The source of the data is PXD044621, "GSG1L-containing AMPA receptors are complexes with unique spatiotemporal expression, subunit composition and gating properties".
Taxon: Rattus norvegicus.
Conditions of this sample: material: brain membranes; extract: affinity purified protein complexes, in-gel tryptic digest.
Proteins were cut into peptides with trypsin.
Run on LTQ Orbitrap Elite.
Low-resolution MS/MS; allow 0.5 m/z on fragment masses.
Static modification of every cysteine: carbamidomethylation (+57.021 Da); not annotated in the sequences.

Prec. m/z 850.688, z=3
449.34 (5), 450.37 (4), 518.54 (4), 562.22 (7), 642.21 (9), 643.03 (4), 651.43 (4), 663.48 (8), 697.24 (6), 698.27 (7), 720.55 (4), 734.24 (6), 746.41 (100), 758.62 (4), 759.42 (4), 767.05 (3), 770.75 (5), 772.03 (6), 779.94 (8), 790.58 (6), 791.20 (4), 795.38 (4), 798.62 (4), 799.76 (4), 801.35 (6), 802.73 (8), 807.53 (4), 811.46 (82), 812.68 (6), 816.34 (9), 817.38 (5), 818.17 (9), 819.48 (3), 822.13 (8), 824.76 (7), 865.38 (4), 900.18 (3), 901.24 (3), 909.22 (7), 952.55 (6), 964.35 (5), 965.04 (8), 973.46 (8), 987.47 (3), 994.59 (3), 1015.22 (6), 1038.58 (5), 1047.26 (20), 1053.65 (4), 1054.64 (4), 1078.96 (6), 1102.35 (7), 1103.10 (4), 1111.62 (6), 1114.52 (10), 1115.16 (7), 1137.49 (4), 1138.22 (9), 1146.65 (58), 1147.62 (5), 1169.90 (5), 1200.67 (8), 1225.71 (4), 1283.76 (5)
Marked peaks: 449.34 -> y4; 562.22 -> y5; 952.55 -> y9; 642.21 -> y13^2; 1038.58 -> y19^2; 1138.22 -> y21^2; 734.24 -> b6; 865.38 -> b7
Putative peptide: M[+15.9949]QAQMQMQM[+15.9949]QGGDTDSSTLGHHV
Match confidence: likely, 65%
Lower-ranked matches: M[+15.9949]QAQMQM[+15.9949]QMQGGDTDSSTLGHHV (unlikely, 15%); M[+15.9949]QAQM[+15.9949]QMQMQGGDTDSSTLGHHV (unlikely, 10%)
Protein's organism: Rattus norvegicus
Observed mass: 2549.042 Da